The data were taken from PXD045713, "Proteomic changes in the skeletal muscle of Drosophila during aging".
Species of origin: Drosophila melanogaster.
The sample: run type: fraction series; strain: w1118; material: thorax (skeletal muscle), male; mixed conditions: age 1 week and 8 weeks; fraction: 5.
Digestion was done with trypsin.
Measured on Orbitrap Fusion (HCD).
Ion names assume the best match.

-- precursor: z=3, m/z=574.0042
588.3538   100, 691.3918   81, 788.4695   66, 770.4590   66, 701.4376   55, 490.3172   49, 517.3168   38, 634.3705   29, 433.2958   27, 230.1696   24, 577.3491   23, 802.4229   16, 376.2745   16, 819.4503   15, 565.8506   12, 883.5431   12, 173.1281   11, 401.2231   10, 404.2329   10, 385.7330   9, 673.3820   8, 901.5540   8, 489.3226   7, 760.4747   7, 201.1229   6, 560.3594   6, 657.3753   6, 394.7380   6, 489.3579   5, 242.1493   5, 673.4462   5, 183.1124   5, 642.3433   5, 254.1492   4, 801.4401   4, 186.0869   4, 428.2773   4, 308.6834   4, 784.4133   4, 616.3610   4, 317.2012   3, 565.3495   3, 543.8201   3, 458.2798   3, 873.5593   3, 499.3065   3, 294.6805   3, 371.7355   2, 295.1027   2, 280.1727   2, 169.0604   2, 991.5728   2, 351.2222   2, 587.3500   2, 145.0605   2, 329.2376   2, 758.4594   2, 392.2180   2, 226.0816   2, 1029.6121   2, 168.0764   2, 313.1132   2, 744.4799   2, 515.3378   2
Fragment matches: 376.2745 [y1]; 433.2958 [y2]; 490.3172 [y3]; 577.3491 [y4]; 634.3705 [y5]; 691.3918 [y6]; 819.4503 [y7]; 317.2012 [b1]; 404.2329 [b2]; 517.3168 [b3]; 588.3538 [b4]; 701.4376 [b5]; 788.4695 [b6]; 901.5540 [b7]; 1029.6121 [b8]; 280.1727 [y4-18^2+]; 616.3610 [y5-18]; 308.6834 [y5-18^2+]; 673.3820 [y6-18]; 801.4401 [y7-18]; 802.4229 [y7-17]; 401.2231 [y7-18^2+]; 499.3065 [b3-18]; 770.4590 [b6-18]; 883.5431 [b7-18]; 489.3226 [a3]; 560.3594 [a4]; 673.4462 [a5]; 760.4747 [a6]; 873.5593 [a7]; 145.0605 [GS internal]; 173.1281 [SL-28 internal]; 183.1124 [SL-18 internal]; 186.0869 [QG internal]; 201.1229 [SL internal]; 242.1493 [LQ internal]; 230.1696 [tag ion]
Potential peptides:
1. [+229.1629]-SSLALSLQGGSGGK[+229.1629] [near certain, 99%]
Mods: a TMT 6/10/11-plex tag on the N-terminus and a TMT 6/10/11-plex tag on K14
Chemical formula: C68[13C]8H132N18[15N]2O24
Calculated mass: 1718.9932 Da
Precursor error: -1.4 ppm
Matched intensity: 89%
Backbone bonds with an ion: 13 of 13
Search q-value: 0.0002
Observed mass: 1718.991 Da
Residues whose order the peaks leave open: none